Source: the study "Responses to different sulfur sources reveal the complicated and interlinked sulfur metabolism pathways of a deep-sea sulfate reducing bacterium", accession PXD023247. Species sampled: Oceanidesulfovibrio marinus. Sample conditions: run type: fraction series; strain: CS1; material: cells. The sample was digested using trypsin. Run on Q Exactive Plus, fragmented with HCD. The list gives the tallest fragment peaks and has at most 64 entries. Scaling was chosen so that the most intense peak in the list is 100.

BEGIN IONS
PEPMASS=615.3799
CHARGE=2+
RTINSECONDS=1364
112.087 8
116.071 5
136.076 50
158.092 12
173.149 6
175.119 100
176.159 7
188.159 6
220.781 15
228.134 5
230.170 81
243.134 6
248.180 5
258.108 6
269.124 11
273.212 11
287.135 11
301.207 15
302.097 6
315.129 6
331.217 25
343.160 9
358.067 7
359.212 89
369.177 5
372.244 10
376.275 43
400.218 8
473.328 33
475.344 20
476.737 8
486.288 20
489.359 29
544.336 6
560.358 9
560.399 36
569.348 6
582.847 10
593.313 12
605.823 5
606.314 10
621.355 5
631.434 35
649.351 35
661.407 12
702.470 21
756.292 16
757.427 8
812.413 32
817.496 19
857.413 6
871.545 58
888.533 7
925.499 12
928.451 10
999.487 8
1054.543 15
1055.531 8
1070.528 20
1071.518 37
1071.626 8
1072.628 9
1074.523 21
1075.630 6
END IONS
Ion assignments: 376.275 (y1); 473.328 (y2); 560.358 (y3); 661.407 (y4); 871.545 (y6); 359.212 (b1); 569.348 (b3); 757.427 (b5); 331.217 (a1); 230.170 (tag ion)
Top hit: [TMT6plex]-EPLTSPK[TMT6plex]
Confidence: 0.99
Not ruled out: none found
Modified residues: a TMT 6/10/11-plex tag on the N-terminus and a TMT 6/10/11-plex tag on K7
Monoisotopic mass: 1228.7433 Da
Explained intensity: 31%
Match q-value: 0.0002
Neutral mass: 1228.745 Da
Order not fixed by the main ion series: P2-L3